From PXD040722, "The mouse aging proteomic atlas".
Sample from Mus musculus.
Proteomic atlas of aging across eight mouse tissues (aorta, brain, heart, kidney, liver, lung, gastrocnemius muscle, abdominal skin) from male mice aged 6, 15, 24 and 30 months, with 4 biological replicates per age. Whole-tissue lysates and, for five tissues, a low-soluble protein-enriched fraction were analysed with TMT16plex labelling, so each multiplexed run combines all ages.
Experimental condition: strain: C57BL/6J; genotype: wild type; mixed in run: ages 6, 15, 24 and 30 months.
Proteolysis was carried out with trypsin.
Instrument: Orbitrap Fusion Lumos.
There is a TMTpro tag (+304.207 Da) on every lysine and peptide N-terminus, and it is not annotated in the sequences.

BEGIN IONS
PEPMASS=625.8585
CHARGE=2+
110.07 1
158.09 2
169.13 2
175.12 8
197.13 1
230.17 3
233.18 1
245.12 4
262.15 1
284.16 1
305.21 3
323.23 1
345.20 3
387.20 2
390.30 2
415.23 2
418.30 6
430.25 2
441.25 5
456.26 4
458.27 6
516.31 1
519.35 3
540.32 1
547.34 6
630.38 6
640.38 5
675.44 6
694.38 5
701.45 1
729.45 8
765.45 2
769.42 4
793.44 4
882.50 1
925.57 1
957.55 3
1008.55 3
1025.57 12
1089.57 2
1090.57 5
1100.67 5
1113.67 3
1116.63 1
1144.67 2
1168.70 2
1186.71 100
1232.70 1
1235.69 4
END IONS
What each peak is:
- y1-NH3, 158.09
- y1, 175.12
- y2-NH3, 245.12
- y2, 262.15
- int. PVS, 284.16
- tag ion, 305.21
- a1, 390.30
- b1, 418.30
- y4-NH3, 441.25
- y4, 458.27
- a2, 519.35
- y5-NH3, 540.32
- b2, 547.34
- b3-CH4SO, 630.38
- y6-CH4SO, 640.38
- b3, 694.38
- b4-CH4SO, 729.45
- a4, 765.45
- y7-CH4SO, 769.42
- b4, 793.44
- b6-CH4SO, 925.57
Sequence: LEM(+15.99)VPVSR
Assignment confidence: high
Mods: oxidation on M3
Calculated mass: 1249.7025 Da
Cleavages seen: 6 of 7
Protein: Tether containing UBX domain for GLUT4 (Aspscr1, Q8VBT9)
Position in protein: 76-83
Organism: Mus musculus
Residues whose order the peaks leave open: P5-V6